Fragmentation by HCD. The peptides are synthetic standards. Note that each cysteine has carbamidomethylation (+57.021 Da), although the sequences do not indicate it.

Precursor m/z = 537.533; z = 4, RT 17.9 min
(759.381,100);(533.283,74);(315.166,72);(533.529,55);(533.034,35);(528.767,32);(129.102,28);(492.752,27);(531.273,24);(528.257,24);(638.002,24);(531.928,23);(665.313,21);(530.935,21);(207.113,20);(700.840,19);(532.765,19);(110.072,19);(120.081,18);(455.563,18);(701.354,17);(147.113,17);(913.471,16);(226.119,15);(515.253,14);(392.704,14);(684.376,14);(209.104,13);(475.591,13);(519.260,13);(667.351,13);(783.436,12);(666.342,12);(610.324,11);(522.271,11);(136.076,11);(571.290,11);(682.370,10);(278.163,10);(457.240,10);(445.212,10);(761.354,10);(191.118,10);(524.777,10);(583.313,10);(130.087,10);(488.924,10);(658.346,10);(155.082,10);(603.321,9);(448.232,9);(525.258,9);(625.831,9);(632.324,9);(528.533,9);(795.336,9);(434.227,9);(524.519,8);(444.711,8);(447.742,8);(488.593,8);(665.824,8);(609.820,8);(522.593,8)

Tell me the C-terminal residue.
K = lysine.

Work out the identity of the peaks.
m/z 533.283: precursor-NH3++++
m/z 315.166: y3-H2O
m/z 533.529: precursor-NH3++++ iso1
m/z 533.034: precursor-H2O++++
m/z 129.102: y1-H2O
m/z 110.072: imm H
m/z 120.081: imm F
m/z 455.563: b12+++
m/z 147.113: y1
m/z 684.376: y6
m/z 209.104: y4-NH3++
m/z 667.351: y6-NH3
m/z 783.436: y7
m/z 610.324: b11-H2O++ iso1
m/z 522.271: y14+++
m/z 571.290: y5
m/z 682.370: y12++
m/z 191.118: a2
m/z 524.777: y9++
m/z 583.313: b5
m/z 130.087: y1-NH3
m/z 488.924: b13+++ iso1
m/z 625.831: y11++
m/z 434.227: y4
m/z 447.742: y8-NH3++
m/z 488.593: b13+++
m/z 609.820: b11-H2O++

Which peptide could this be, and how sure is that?
AFRAHSNLTTHQVIHTGEK
Probability: 99%